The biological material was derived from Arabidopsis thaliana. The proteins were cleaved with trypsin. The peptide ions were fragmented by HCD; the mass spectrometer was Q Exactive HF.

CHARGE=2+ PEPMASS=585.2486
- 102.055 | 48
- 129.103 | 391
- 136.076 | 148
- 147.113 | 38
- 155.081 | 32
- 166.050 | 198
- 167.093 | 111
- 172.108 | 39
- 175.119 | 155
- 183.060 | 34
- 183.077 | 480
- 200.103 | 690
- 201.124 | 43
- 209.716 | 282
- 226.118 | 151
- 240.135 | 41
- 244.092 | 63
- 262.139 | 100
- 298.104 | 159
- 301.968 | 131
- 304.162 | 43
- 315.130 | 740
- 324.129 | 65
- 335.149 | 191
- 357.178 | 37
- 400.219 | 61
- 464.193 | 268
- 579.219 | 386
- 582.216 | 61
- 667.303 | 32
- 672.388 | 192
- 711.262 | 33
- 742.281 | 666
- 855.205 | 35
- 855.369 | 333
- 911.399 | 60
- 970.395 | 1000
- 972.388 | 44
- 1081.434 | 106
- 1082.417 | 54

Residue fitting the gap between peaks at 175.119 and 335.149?
The gap amounts to 160.030; the matching residue is cysteine (C) with carbamidomethylation at residue mass 160.031.

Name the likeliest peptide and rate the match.
AQDLYDEC(cam)R, 0.99

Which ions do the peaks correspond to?
102.055 (imm. E), 136.076 (imm. Y), 172.108 (a(2)), 175.119 (y(1)), 183.077 (b(2)-17), 200.103 (b(2)), 244.092 (internal QD), 298.104 (b(3)-17), 315.130 (b(3)), 335.149 (y(2)), 357.178 (internal QDL), 464.193 (y(3)), 579.219 (y(4)), 742.281 (y(5)), 855.369 (y(6)), 970.395 (y(7)), 1081.434 (y(8)-17)

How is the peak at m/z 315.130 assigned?
Ion b(3) is the peak at m/z 315.130: the first 3 residues (AQD), charge 1+.

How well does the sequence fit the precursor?
With a calculated m/z of 585.2482, the error comes to +0.6 ppm.

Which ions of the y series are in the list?
y1, y2, y3, y4, y5, y6 and y7.